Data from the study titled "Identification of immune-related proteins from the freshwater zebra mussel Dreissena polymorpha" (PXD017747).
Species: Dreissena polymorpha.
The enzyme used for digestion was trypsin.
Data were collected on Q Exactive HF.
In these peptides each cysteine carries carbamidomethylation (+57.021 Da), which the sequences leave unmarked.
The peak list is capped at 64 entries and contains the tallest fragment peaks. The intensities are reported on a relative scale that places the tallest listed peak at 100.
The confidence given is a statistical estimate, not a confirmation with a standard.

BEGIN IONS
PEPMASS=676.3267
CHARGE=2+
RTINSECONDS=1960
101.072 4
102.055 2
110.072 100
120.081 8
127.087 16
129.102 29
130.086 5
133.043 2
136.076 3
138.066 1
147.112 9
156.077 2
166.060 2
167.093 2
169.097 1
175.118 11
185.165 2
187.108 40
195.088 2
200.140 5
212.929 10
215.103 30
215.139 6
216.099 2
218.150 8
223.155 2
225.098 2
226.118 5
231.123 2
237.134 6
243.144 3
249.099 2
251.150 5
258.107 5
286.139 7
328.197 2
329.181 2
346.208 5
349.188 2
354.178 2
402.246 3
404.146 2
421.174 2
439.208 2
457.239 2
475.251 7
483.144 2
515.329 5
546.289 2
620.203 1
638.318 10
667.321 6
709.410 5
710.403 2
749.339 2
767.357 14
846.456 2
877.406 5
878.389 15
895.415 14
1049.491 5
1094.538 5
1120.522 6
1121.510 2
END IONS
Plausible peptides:
* DVAK[+43.0058]QEYEQAK, probability 90%
Elemental formula: C57H90N16O22
Precursor error: -2.0 ppm
Bond coverage: 9 of 10
Protein match: Uncharacterized protein (DPMN_117771, A0A9D4JPL9)
Protein positions: 95-105
Order not shown by the fragments: D1-V2
Fragment annotation:
- a2, 187.108
- b2, 215.103
- y1-H2O, 129.102
- y7-NH3, 878.389
- y6, 767.357
- y7, 895.415
- y5, 638.318
- y1, 147.112
- y2, 218.150
- y4, 475.251
- b3, 286.139
- y9-NH3, 1120.522
- prec-H2O^2, 667.321
- y3, 346.208
- b7, 877.406
- y1-NH3, 130.086
- y8-NH3, 1049.491
- y2-H2O, 200.140
- int. QE, 258.107
- immonium Q, 101.072
- immonium Y, 136.076
- int. AK[+43.0058], 243.144
- b7^2, 439.208
- int. QEY, 421.174
- y3-NH3, 329.181
- b4, 457.239
- y3-H2O, 328.197
- immonium E, 102.055
- y6-H2O, 749.339